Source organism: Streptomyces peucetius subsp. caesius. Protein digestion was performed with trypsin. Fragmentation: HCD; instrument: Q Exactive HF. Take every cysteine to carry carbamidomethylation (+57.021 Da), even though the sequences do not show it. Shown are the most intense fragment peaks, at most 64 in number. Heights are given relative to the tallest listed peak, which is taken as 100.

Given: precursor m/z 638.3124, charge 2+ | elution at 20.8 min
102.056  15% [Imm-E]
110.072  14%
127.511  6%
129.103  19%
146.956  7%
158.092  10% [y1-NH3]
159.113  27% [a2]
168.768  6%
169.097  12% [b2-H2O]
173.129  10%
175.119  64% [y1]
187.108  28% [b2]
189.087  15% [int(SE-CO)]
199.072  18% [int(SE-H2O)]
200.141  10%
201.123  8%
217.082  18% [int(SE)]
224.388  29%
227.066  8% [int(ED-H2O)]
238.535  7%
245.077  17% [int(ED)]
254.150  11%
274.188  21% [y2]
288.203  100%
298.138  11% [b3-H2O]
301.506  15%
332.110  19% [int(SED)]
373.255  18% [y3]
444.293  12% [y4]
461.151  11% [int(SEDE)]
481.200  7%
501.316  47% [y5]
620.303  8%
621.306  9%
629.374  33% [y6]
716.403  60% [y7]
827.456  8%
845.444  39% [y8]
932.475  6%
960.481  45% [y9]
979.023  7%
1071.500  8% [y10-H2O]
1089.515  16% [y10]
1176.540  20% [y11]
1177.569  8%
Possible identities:
1. VSEDESQGAVVR 99%
Calculated monoisotopic mass: 1274.6103 Da
Precursor error: -0.0 ppm
Explained intensity: 67%
Bond coverage: 11 of 11
Neutral mass: 1274.610 Da
Order not fixed by the main ion series: none